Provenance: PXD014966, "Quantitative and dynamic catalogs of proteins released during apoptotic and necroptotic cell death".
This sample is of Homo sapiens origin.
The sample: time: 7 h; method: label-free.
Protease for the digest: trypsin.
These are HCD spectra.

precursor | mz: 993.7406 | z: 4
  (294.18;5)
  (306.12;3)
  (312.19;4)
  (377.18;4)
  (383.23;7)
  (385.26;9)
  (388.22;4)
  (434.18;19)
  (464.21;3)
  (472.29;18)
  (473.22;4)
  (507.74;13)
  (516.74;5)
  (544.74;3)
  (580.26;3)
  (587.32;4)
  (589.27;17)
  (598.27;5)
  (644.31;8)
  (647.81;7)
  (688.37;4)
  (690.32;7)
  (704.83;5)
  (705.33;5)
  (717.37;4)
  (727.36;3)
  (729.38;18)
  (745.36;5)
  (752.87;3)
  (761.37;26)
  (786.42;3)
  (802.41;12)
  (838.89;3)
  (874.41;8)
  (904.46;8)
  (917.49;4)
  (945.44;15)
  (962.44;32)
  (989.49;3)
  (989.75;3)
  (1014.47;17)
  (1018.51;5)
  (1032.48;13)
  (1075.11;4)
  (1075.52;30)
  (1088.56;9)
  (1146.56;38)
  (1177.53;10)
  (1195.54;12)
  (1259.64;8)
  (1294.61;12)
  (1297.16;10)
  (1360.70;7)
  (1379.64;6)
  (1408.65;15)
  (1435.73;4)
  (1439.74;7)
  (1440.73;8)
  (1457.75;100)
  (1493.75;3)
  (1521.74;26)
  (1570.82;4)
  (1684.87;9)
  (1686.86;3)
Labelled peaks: 388.22 is y4 | 717.37 is y7 +SIE | 917.49 is y9 +SL | 1435.73 is y15 | 904.46 is y18^2 +TRD | 1018.51 is y20^2 +ID | 1297.16 is y25^2 | 1379.64 is b13 | 690.32 is b13^2 | 838.89 is b16^2 +PAE | 962.44 is b27^3 | 989.49 is precursor-NH3^4 | 989.75 is precursor-NH3^4+i
Peptide: VSGQGLHEGHTFEPAEFIIDTRDAGYGGLSLSIEGPSK
Chance of being right: 60%